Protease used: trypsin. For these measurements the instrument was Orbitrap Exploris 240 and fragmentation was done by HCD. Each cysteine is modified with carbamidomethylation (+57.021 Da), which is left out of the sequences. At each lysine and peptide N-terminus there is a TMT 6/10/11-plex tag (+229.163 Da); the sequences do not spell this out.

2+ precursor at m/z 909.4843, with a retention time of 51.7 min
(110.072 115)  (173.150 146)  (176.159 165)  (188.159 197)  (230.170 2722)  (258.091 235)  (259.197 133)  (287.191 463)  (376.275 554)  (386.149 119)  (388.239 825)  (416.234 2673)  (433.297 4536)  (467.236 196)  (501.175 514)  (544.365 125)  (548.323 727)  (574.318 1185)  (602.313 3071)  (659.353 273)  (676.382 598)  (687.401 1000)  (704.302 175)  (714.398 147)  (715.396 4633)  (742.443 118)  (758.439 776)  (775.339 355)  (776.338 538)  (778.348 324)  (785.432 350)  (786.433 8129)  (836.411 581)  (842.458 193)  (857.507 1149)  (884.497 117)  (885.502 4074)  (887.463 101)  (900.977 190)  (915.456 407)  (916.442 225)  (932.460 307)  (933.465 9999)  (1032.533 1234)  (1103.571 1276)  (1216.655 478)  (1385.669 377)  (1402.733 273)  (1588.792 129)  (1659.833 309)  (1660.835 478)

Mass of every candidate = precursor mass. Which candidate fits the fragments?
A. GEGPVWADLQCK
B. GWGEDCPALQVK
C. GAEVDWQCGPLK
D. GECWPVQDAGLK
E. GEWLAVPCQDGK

E

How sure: secure
Marked peaks:
230.170 intact tag
258.091 internal-PC
259.197 a1
287.191 b1
376.275 y1
386.149 internal-PCQ
388.239 a2
416.234 b2
433.297 y2
467.236 y6^2
501.175 internal-PCQD
548.323 y3
574.318 a3
602.313 b3
659.353 y4-NH3
676.382 y4
687.401 a4
715.396 b4
758.439 a5
786.433 b5
836.411 y5
857.507 a6
885.502 b6
900.977 p-NH3^2
915.456 y6-H2O
916.442 y6-NH3
933.465 y6
1032.533 y7
1103.571 y8
1216.655 y9
1385.669 b10
1402.733 y10